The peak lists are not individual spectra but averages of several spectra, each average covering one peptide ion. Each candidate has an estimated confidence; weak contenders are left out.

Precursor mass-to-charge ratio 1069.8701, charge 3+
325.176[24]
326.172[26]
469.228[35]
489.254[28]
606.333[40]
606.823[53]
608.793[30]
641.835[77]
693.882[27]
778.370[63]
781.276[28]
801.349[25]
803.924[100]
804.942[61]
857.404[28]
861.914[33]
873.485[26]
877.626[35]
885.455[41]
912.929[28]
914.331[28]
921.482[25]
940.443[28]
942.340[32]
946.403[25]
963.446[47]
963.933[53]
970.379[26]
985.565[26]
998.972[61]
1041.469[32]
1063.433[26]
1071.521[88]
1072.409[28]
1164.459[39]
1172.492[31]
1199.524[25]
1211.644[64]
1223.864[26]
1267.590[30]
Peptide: YEFPLQFDMPVAYPQVAPEIELPTLDGK [toss-up]
Fragment annotation:
m/z 803.924: y15++
m/z 641.835: y12++
m/z 1211.644: y11
m/z 778.370: b6
m/z 885.455: y16++
m/z 606.333: y11++
m/z 469.228: internal-PEIE
m/z 985.565: y9

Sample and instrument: Species of origin: Zea mays. Fragmentation = CID.